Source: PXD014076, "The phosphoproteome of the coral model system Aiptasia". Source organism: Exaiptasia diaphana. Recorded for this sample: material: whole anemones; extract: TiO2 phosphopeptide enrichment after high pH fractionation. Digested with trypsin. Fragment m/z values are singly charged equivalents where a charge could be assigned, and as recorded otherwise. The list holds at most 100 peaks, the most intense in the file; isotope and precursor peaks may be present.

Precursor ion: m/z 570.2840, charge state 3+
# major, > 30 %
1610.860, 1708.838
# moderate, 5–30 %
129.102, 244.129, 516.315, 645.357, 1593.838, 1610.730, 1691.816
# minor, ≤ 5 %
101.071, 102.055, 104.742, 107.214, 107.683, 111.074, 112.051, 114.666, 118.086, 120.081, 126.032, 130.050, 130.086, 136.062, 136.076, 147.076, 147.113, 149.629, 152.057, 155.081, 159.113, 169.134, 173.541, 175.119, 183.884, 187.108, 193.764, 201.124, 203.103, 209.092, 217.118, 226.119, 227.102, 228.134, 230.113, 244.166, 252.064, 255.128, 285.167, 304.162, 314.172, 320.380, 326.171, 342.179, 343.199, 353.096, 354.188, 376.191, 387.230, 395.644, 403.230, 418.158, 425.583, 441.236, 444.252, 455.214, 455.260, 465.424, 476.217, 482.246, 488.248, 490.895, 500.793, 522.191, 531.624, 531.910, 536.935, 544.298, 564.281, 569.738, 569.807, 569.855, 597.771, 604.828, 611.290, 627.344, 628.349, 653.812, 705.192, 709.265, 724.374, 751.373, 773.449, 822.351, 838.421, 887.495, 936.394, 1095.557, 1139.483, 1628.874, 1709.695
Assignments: 175.12 = y1 +R, 304.16 = y2 +E, 403.23 = y3 +V, 516.32 = y4 +L, 645.36 = y5 +E, 773.45 = y6 +K, 387.23 = y6 2+, 887.50 = y7 +N, 444.25 = y7 2+, 500.79 = y8 2+ +L, 285.17 = b2 +RQ, 709.27 = b5 +S(+79.97)QE, 822.35 = b6 +L, 936.39 = b7 +N, 653.81 = b10 2+ +KEL, 627.34 = y5-H2O, 354.19 = b3-H3PO4, 482.25 = b4-H3PO4, 611.29 = b5-H3PO4, 724.37 = b6-H3PO4, 838.42 = b7-H3PO4, 1095.56 = b9-H3PO4, 604.83 = b10-H3PO4 2+, 564.28 = p-H2O 3+, 1708.84 = p, 101.07 = immonium Q, 102.06 = immonium E
Best candidate: RQS(+79.97)QELNKELVER, probability 0.99
Mods: phosphorylation on S3; Formula: C67H118N23O27P; Monoisotopic mass: 1707.8305 Da; Share of listed intensity explained: 43%; Cleavages seen: 9 of 12; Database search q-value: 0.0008; Protein: SAM domain-containing protein (A0A913WZA9); Order not fixed by the main ion series: R1-Q2, S3-E5